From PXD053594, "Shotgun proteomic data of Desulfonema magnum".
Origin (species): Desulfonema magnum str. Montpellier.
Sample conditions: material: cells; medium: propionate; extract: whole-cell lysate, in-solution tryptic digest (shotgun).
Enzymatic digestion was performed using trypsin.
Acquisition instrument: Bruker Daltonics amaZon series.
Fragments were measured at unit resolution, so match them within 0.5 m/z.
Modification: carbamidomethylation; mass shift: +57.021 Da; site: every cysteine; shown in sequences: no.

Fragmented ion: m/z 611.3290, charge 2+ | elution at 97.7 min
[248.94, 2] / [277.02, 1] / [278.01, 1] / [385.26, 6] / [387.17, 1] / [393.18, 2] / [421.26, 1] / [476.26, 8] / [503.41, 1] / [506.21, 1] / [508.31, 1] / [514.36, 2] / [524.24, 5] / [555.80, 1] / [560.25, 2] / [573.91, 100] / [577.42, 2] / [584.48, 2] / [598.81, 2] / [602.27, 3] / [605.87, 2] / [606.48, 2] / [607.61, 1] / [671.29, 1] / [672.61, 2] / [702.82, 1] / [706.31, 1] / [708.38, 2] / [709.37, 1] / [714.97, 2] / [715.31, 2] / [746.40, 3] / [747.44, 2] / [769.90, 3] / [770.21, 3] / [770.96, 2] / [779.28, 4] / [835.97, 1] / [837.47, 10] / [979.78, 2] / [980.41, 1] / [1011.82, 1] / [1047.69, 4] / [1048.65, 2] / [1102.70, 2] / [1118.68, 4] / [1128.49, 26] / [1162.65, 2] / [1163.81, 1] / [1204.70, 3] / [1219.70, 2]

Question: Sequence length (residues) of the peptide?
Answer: A total of 12 residues.

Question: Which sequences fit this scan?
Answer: GHPALTMEPLVG
Estimated confidence: secure
Other possibilities: n/a

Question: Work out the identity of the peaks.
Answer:
385.26  y4
476.26  b5
514.36  y5
573.91  b11(2+) or y11-H2O(2+)
746.40  y7
747.44  y7+i
837.47  b8
1047.69  b10
1048.65  b10+i
1118.68  a11
1128.49  b11-H2O

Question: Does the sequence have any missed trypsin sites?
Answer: Zero missed sites.

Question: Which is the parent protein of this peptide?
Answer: CO-methylating acetyl-CoA synthase (cdhC, A0A975BGZ4), residues 726 to 737.

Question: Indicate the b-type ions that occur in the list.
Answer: b5, b8 and b10.